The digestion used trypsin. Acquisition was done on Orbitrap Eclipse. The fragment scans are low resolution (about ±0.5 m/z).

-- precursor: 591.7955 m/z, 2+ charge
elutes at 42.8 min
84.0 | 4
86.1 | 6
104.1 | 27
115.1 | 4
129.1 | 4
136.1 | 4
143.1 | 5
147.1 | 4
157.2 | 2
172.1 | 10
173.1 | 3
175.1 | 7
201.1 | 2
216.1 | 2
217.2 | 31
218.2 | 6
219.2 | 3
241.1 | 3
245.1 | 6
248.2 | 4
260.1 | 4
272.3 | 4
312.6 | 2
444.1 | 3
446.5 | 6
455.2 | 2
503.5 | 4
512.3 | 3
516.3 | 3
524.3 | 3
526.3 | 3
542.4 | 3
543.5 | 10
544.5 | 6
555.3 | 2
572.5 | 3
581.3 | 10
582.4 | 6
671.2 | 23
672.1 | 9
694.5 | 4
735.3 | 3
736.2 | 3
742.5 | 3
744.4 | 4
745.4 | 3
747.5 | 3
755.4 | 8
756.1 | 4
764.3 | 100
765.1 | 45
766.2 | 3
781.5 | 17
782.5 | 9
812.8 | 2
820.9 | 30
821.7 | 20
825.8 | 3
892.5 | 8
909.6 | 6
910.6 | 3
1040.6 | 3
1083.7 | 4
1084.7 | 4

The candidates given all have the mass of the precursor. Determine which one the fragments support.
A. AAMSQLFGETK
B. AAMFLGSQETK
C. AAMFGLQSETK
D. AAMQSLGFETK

Choice D, AAMQSLGFETK. Matched fragment ions of the b and y series: 8 for A, 6 for B, 6 for C and 10 for D.

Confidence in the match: 0.99
Explained peaks: 764.3 = y7-NH3, 765.1 = y7-NH3 M+1, 104.1 = immonium M, 781.5 = y7, 581.3 = y5, 782.5 = y7 M+1, 892.5 = y8-NH3, 86.1 = immonium L/I, 909.6 = y8, 143.1 = b2, 129.1 = y1-H2O, 147.1 = y1, 248.2 = y2, 115.1 = a2, 694.5 = y6, 910.6 = y8 M+1, 524.3 = y4, 1040.6 = y9